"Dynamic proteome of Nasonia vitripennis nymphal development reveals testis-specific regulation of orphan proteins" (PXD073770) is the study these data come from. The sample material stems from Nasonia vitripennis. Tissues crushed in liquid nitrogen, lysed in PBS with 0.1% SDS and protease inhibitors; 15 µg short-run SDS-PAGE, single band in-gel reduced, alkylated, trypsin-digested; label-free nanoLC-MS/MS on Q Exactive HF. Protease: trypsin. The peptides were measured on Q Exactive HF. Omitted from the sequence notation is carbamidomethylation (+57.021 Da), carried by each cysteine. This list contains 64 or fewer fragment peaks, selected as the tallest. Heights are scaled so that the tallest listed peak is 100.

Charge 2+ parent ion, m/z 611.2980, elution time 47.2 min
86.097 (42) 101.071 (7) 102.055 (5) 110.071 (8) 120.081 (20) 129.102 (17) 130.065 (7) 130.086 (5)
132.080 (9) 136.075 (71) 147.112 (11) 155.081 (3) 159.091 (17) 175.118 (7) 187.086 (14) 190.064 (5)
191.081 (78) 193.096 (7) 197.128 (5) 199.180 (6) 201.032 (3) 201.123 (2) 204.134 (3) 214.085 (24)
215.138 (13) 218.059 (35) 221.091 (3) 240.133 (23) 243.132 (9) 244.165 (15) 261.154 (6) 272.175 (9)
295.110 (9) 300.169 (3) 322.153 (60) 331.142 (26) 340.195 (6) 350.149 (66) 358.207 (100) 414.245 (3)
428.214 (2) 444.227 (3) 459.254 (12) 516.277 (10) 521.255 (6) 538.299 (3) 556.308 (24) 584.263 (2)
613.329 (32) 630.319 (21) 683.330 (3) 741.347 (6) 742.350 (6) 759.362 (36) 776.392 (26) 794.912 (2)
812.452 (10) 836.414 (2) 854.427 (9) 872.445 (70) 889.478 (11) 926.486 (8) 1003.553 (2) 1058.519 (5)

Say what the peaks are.
86.10 [L/I immonium] | 102.06 [E immonium] | 129.10 [y1-H2O] | 130.09 [y1-NH3] | 136.08 [Y immonium] | 147.11 [y1] | 155.08 [int(PG)] | 159.09 [W immonium] | 204.13 [y2] | 215.14 [int(LE-CO)] | 243.13 [int(LE)] | 261.15 [y3] | 272.18 [int(WL-CO)] | 300.17 [int(WL)] | 322.15 [a2] | 340.20 [y4-H2O] | 350.15 [b2] | 358.21 [y4] | 428.21 [y9-NH3++] | 459.25 [y5] | 516.28 [y6] | 521.26 [y10-NH3++] | 630.32 [y7] | 741.35 [y8-H2O] | 759.36 [y8] | 854.43 [y9-H2O] | 872.45 [y9] | 1058.52 [y10]

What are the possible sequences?
YWLENGTPGGK [firm]
Likely also present: GCLLYGPPGTGK [z=2] - 218.06 [b2] | 331.14 [b3] | 444.23 [b4] | 556.31 [y6] | 613.33 [y7] | 776.39 [y8] | 889.48 [y9]